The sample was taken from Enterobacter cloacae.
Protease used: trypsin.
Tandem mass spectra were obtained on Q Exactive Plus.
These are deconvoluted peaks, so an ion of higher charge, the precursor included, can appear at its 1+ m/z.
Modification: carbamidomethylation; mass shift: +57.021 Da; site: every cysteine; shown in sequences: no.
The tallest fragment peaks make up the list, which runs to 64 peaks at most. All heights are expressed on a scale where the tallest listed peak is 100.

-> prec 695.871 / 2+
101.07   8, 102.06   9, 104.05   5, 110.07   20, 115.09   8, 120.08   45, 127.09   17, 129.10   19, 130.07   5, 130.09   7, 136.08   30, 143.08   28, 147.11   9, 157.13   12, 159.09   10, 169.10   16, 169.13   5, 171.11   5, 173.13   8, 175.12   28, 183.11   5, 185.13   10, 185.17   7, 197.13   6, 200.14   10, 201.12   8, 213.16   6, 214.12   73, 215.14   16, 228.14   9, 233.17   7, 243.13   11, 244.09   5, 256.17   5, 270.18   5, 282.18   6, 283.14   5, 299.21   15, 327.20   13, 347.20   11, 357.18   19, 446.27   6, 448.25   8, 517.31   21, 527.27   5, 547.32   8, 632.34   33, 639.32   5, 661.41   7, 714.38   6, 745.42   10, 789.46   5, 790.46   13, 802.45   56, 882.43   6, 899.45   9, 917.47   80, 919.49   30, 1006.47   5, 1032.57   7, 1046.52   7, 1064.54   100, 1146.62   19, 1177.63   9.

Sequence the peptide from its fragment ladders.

The neutral mass calculated from the precursor m/z 695.871 and charge 2+ is 1389.727 Da.

y series, C-terminal residue first, counted from water plus a proton (19.018):
y1 175.12: +156.10 = R
y3 347.20: +172.08 = tentatively A + T, order unknown
y4 446.27: +99.07 = V
y5 517.31: +71.04 = A
y6 632.34: +115.03 = D
y7 745.42: +113.08 = L/I
y8 802.45: +57.03 = G
y9 917.47: +115.02 = D
y10 1064.54: +147.07 = F
y11 1177.63: +113.09 = L/I
Difference between MH+ and the last y ion: 213.10 = tentatively G + R, or N + V, order unknown

b ions read from the N-terminal end; the starting point is a proton (1.007):
b2 143.08: +142.07 = perhaps A + A
b3 214.12: +71.04 = A
b4 327.20: +113.08 = L/I

From these steps alone: [gap 142.07]ALFDGLDAV[gap 172.08]R. Read L as L or I.

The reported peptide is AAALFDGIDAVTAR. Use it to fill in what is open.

- AA: calculated 142.074, observed 142.07
- TA: calculated 172.085, observed 172.08
The peptide's calculated mass is 1389.725 Da.

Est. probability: 99%
Peak identities: y1 = 175.12 | y3 = 347.20 | y4 = 446.27 | y5 = 517.31 | y6 = 632.34 | y7 = 745.42 | y8 = 802.45 | y9 = 917.47 | y10 = 1064.54 | y11 = 1177.63 | b2 = 143.08 | b3 = 214.12 | b4 = 327.20 | y9-H2O = 899.45 | a2 = 115.09 | a4 = 299.21 | int AL-CO = 157.13 | int GI = 171.11 | int VT-CO = 173.13 | int VT-H2O = 183.11 | int AL = 185.13 | int VT = 201.12 | int AAL = 256.17 | int GIDA = 357.18 | F immonium = 120.08